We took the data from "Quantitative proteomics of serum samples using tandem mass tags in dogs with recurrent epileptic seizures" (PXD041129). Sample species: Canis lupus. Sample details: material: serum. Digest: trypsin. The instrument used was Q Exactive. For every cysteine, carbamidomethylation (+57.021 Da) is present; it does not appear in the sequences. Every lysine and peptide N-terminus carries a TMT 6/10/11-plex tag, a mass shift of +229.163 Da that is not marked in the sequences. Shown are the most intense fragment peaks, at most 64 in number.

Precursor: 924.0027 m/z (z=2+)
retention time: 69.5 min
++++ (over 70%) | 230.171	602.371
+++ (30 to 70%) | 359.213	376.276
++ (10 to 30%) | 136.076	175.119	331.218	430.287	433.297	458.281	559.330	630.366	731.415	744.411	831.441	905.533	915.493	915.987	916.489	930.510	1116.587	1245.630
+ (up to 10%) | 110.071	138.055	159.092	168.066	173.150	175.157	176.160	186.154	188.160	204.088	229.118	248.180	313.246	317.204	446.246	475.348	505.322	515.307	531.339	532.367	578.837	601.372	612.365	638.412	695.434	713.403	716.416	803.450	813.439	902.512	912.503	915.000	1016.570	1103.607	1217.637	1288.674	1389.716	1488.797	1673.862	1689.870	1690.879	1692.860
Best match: EVTANSVWEPEK
How sure: very strong
Molecular formula: C77[13C]8H133N17[15N]2O26 | Calculated mass: 1845.9878 Da | Mass error: +1.6 ppm | Share of listed intensity explained: 74% | Order not shown by the fragments: none
Ions assigned: y1 at 376.276, y2 at 505.322, y3 at 602.371, y4 at 731.415, y6 at 1016.570, y8 at 1217.637, y9 at 1288.674, y10 at 1389.716, y11 at 1488.797, b1 at 359.213, b2 at 458.281, b3 at 559.330, b4 at 630.366, b5 at 744.411, b6 at 831.441, b7 at 930.510, b8 at 1116.587, b9 at 1245.630, y4-H2O at 713.403, b7-H2O at 912.503, a1 at 331.218, a2 at 430.287, a3 at 531.339, a5 at 716.416, a6 at 803.450, a7 at 902.512, p-H2O^2 at 915.000, p-NH3^2 at 915.493, Imm-W at 159.092, intact tag at 230.171, p-NH3^2 13C at 915.987, p-NH3^2 13C2 at 916.489